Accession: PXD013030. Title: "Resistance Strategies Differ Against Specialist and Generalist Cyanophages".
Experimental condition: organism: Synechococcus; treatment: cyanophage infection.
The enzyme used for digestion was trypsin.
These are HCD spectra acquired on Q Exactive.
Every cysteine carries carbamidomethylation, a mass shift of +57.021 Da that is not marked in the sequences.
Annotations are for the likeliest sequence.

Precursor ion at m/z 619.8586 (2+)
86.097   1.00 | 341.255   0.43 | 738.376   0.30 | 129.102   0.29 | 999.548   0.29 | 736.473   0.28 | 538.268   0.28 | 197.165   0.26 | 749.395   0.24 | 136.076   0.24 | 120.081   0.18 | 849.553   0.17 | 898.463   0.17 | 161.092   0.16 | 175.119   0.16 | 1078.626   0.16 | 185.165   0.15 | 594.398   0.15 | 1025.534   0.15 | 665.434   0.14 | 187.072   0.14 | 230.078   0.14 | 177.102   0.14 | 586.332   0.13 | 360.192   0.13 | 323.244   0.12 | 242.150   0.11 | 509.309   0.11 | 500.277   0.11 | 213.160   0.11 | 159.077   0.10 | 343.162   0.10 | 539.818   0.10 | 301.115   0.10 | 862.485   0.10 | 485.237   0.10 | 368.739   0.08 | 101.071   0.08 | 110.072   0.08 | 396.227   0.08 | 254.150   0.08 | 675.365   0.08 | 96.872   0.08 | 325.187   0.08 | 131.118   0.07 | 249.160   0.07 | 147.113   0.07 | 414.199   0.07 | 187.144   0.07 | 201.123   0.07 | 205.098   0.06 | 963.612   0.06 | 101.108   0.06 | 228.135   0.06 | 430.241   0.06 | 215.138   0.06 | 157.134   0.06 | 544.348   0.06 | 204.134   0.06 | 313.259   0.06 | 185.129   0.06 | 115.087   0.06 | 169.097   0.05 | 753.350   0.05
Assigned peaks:
y2 +AA	161.092
y10	898.463
b3 +KVL	341.255
b6 +PGV	594.398
b7 +A	665.434
b8 +A	736.473
b8^2+	368.739
b9 +L	849.553
b11 +ND	1078.626
b11^2+	539.818
y5-H2O	485.237
b3-H2O	323.244
a1	101.108
a3	313.259
int(GVA)	228.135
int(VAA)	242.150
int(PGV)	254.150
int(NDA)	301.115
int(PGVA)	325.187
int(LND)	343.162
int(PGVAA)	396.227
int(ALND)	414.199
int(PGVAAL)	509.309
imm(L/I)	86.097
Candidate peptides:
* KVLPGVAALNDAA, probability 99%
Modified residues: none
Elemental formula: C55H95N15O17
Calculated mass: 1237.7030 Da
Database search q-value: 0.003
Observed mass: 1237.703 Da
Order taken from the database: K1-L3, P4-V6, N10-D11